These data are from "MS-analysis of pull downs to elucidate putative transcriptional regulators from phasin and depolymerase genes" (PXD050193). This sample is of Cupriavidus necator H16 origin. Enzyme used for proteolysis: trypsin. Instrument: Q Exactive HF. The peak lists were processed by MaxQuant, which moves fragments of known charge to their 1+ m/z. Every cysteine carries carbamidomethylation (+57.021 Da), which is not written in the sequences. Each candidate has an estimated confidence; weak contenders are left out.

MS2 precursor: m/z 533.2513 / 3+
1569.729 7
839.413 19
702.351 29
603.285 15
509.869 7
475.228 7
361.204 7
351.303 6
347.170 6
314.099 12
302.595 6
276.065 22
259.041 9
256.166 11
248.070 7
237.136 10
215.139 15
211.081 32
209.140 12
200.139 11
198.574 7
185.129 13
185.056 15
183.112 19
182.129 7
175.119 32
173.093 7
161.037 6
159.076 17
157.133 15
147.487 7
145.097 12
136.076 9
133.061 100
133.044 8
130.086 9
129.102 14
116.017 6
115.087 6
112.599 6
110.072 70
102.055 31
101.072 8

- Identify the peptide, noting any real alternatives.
  DCEIAAVHVQQGDR
Confidence in the match: 99%

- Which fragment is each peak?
  175.12 (y(1)), 347.17 (y(3)), 475.23 (y(4)), 603.29 (y(5)), 702.35 (y(6)), 839.41 (y(7)), 276.07 (b(2)), 248.07 (a(2)), 256.17 (internal-IAA), 101.07 (imm Q), 102.06 (imm E), 110.07 (imm H), 133.04 (imm C(cam))

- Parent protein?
  Pyruvate carboxylase (pyc, Q0KC80), residues 1142 to 1155.

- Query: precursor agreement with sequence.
  The deviation from the calculated m/z of 533.2511 is +0.4 ppm.